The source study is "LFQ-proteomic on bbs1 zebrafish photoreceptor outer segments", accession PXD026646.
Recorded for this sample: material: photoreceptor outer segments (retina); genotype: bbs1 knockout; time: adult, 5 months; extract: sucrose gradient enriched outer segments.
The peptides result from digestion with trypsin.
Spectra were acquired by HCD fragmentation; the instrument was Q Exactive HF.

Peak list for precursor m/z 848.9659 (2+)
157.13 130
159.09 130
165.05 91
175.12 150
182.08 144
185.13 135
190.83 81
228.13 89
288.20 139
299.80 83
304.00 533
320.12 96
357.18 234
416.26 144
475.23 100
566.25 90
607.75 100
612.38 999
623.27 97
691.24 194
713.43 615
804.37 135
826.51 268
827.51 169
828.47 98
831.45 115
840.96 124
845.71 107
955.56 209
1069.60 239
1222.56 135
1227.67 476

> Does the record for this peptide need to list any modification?
The answer is no.

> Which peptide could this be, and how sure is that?
ALGDLGTNELTPVQIR (prob. 0.99)

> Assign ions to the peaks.
y1 175.12
y2 288.20
y3 416.26
y5 612.38
y6 713.43
y7 826.51
y8 955.56
y9 1069.60
y11 1227.67
b2 185.13
b4 357.18
a2 157.13
int(VQ) 228.13